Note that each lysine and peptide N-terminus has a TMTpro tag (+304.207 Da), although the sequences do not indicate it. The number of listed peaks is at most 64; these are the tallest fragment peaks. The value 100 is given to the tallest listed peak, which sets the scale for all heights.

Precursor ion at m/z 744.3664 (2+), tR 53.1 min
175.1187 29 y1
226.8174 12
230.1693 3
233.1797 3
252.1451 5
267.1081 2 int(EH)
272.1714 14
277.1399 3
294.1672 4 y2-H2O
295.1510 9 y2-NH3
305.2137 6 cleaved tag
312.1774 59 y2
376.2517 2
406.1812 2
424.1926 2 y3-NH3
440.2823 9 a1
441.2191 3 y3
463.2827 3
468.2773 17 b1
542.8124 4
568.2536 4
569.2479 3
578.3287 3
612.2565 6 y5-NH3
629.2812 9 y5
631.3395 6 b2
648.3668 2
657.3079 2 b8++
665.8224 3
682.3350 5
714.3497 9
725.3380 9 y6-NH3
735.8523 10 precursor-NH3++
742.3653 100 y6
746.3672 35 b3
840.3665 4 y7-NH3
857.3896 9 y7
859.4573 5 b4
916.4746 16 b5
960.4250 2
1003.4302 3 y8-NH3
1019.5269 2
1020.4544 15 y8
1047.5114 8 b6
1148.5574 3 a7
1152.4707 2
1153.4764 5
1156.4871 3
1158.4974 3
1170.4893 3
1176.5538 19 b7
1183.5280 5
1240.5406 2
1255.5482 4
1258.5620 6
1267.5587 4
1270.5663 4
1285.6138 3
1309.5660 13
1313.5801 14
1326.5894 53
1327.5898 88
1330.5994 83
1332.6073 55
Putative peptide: YYDLGMEHR
ID confidence: secure
Modifications: only the fixed ones
Calculated mass: 1486.7199 Da
Precursor mass error: -1.1 ppm
Explained intensity: 48%
Bonds covered: 8 of 8
Protein match: Isocitrate dehydrogenase [NADP] (icdA, Q6MH39)
Organism: Bdellovibrio bacteriovorus
Measured neutral mass: 1486.718 Da
Residues whose order the peaks leave open: none

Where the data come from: Sample: Bdellovibrio bacteriovorus HD100. Conditions of this sample: strain: HD100 and K-12 MG1655; material: cell pellet; genotype: wild type; medium: Ca/HEPES buffer. The proteins underwent trypsin digestion. Instrument for these spectra: Orbitrap Fusion Lumos.